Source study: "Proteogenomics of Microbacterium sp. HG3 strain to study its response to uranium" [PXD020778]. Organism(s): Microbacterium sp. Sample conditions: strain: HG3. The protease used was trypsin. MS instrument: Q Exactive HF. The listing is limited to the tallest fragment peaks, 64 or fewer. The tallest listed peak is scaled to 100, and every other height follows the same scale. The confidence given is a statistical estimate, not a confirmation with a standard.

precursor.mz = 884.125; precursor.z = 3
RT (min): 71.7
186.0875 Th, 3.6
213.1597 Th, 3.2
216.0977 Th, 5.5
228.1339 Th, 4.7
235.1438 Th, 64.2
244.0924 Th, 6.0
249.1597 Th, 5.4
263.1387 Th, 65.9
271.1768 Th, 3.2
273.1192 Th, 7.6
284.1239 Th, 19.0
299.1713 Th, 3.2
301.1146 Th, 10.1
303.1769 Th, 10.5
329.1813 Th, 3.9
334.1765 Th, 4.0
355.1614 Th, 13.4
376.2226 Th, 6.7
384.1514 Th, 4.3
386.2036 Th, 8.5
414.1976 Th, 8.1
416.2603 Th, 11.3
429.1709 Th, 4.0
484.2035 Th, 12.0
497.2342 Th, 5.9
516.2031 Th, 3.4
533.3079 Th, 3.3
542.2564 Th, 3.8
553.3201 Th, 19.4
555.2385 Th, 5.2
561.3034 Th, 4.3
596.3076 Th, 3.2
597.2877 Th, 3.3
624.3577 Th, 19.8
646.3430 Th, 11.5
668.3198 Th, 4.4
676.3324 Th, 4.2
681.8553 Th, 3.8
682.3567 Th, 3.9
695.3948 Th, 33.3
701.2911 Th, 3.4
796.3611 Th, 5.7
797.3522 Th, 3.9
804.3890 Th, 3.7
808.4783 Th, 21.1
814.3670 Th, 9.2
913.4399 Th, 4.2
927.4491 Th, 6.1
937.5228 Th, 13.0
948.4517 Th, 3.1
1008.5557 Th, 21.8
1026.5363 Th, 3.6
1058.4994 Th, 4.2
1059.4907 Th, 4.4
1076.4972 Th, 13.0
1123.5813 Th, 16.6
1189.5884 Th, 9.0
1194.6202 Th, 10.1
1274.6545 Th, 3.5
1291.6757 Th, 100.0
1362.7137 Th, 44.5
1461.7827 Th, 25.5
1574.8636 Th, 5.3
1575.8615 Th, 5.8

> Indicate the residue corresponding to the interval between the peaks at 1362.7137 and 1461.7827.
The match is valine (V): gap 99.0690, residue mass 99.0684.

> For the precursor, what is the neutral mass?
The value is 2649.353 Da, the product of (m/z − 1.00728) and 3.

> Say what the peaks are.
m/z 303.1769: y2 +QR
m/z 416.2603: y3 +I
m/z 553.3201: y4 +H
m/z 624.3577: y5 +A
m/z 695.3948: y6 +A
m/z 808.4783: y7 +I
m/z 937.5228: y8 +E
m/z 1008.5557: y9 +A
m/z 1123.5813: y10 +D
m/z 1194.6202: y11 +A
m/z 1291.6757: y12 +P
m/z 646.3430: y12^2+
m/z 1362.7137: y13 +A
m/z 681.8553: y13^2+
m/z 1461.7827: y14 +V
m/z 1574.8636: y15 +I
m/z 263.1387: b2 +VY
m/z 376.2226: b3 +L
m/z 561.3034: b6 +GGA
m/z 676.3324: b7 +D
m/z 804.3890: b8 +Q
m/z 948.4517: b10 +GS
m/z 1076.4972: b11 +Q
m/z 1189.5884: b12 +I
m/z 1274.6545: y12-NH3
m/z 1058.4994: b11-H2O
m/z 235.1438: a2
m/z 533.3079: a6
m/z 186.0875: int. QG
m/z 213.1597: int. IV
m/z 216.0977: int. SQ
m/z 228.1339: int. LGG
m/z 244.0924: int. DQ
m/z 273.1192: int. QGS
m/z 284.1239: int. PAD
m/z 299.1713: int. LGGA
m/z 301.1146: int. DQG
m/z 329.1813: int. SQI
m/z 334.1765: int. YLG
m/z 355.1614: int. APAD
m/z 386.2036: int. GSQI
m/z 484.2035: int. PADAE
m/z 597.2877: int. PADAEI
m/z 682.3567: y13^2+ isotope
m/z 1575.8615: y15 isotope

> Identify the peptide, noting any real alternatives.
#1 VYLGGADQGSQIVAPADAEIAAHIQR, probability 99%

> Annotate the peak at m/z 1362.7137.
Peak m/z 1362.7137 -> y13: the last 13 residues (APADAEIAAHIQR), charge 1+.

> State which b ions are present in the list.
b2, b3, b6, b7, b8, b10, b11 and b12.

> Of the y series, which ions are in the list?
y2, y3, y4, y5, y6, y7, y8, y9, y10, y11, y12, y13, y14 and y15.